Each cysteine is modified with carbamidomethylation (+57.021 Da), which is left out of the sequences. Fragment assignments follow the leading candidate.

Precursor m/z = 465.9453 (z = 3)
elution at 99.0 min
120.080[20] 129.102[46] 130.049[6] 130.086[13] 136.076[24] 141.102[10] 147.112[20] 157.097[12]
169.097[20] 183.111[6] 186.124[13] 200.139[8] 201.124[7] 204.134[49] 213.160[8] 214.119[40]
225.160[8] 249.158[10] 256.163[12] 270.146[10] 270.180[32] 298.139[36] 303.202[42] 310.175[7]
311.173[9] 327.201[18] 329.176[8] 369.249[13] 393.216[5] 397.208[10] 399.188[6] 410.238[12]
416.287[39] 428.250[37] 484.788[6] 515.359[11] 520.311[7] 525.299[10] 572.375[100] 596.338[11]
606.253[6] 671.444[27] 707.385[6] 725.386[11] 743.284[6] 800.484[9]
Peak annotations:
147.112,y1 +K
204.134,y2 +G
303.202,y3 +V
416.287,y4 +L
515.359,y5 +V
572.375,y6 +G
671.444,y7 +V
800.484,y8 +E
484.788,y10++ +PA
214.119,b2 +VN
327.201,b3 +I
428.250,b4 +T
525.299,b5 +P
596.338,b6 +A
725.386,b7 +E
129.102,y1-H2O
130.086,y1-NH3
310.175,b3-NH3
410.238,b4-H2O
186.124,a2
141.102,internal-PA-CO
157.097,internal-VG
169.097,internal-PA
213.160,internal-VL
256.163,internal-VGV
270.146,internal-TPA
270.180,internal-GVL
298.139,internal-PAE
369.249,internal-VGVL
397.208,internal-PAEV
399.188,internal-TPAE
Ranked matches:
#1 VNITPAEVGVLVGK (prob. 99%)
PTMs: none
Molecular formula: C63H110N16O19
Monoisotopic mass: 1394.8133 Da
Precursor mass error: +0.5 ppm
Bond coverage: 12 of 13
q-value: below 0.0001
From protein: Profilin-1 (PFN1, P07737)
Location: 41-54
Taxon: Homo sapiens
Observed mass: 1394.814 Da
Peptide ends: one end was not made by the enzyme

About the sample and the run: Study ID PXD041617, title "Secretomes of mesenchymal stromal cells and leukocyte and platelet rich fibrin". The sample material stems from Homo sapiens. Experimental condition: material: L-PRF conditioned medium; extract: conditioned medium, 3 kDa ultrafiltration. Enzyme used for proteolysis: trypsin. MS2 spectra: HCD, acquired on LTQ Orbitrap Elite.